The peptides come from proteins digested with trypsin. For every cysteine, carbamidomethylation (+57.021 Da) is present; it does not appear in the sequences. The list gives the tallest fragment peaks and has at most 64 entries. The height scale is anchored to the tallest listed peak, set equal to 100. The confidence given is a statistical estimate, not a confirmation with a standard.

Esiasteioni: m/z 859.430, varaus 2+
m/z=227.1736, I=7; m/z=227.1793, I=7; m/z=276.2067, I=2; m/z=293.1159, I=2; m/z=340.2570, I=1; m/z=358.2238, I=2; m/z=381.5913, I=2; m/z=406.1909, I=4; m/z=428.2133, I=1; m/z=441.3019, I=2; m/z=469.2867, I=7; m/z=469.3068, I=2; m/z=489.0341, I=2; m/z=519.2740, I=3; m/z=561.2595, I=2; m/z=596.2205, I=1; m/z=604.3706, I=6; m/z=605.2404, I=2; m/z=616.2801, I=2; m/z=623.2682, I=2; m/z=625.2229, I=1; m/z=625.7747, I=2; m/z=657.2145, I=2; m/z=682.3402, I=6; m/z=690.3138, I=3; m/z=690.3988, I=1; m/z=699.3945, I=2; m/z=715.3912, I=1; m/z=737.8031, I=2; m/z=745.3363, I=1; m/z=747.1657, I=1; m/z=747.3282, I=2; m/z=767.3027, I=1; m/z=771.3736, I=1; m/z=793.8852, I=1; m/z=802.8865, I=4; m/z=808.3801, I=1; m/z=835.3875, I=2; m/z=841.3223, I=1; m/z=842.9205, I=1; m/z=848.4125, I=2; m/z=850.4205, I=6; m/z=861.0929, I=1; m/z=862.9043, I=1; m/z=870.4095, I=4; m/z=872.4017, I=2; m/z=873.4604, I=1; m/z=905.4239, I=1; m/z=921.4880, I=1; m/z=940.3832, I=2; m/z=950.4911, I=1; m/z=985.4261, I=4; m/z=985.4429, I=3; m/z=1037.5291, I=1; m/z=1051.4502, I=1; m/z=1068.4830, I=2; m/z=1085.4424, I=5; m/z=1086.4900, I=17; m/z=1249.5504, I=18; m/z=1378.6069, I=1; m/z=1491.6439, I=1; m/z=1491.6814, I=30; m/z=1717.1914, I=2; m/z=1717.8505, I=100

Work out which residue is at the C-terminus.
K (lysine).

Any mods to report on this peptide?
The answer is no.

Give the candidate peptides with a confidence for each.
LLLEYTDTSYEDKK (99%)

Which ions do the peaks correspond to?
519.2740 → y4
682.3402 → y5 +Y
870.4095 → y7 +TS
985.4429 → y8 +D
1086.4900 → y9 +T
1249.5504 → y10 +Y
1378.6069 → y11 +E
1491.6814 → y12 +L
802.8865 → y13(2+) +L
227.1736 → b2 +LL
340.2570 → b3 +L
469.3068 → b4 +E
1068.4830 → y9-H2O
616.2801 → y10-H2O(2+)
793.8852 → y13-H2O(2+)
715.3912 → b6-H2O
441.3019 → a4
850.4205 → parent-H2O(2+)
1717.8505 → parent

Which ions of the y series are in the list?
y4, y5, y7, y8, y9, y10, y11, y12 and y13.